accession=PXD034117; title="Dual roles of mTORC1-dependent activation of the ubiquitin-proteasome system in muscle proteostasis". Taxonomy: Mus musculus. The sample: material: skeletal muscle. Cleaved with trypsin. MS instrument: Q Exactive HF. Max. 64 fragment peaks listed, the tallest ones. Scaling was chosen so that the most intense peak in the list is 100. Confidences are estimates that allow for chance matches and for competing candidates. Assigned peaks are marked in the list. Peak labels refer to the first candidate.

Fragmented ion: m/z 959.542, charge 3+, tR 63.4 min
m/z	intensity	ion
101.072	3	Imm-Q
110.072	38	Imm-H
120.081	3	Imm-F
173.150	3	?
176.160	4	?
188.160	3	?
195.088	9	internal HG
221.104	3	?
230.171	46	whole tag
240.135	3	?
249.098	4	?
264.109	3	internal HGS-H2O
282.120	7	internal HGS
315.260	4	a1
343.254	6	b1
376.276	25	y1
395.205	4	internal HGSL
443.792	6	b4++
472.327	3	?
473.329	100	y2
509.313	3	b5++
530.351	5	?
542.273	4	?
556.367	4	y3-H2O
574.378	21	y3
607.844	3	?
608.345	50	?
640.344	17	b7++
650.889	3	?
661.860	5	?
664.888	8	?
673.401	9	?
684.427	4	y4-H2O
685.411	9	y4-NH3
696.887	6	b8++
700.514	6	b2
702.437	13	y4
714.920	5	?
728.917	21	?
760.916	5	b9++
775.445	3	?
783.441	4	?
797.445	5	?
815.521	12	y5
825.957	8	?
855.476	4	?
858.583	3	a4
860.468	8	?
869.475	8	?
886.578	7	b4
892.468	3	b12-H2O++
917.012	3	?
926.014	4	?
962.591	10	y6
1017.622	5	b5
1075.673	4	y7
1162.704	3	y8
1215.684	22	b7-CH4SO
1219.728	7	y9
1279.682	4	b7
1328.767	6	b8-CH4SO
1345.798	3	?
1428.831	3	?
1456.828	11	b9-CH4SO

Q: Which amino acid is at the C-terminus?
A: It is lysine (K).

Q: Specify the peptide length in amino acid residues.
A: Length: 19 residues.

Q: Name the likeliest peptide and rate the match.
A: (+229.16)-LK(+229.16)GEMM(+15.99)DLQHGSLFLQTPK(+229.16)
Match probability: 98%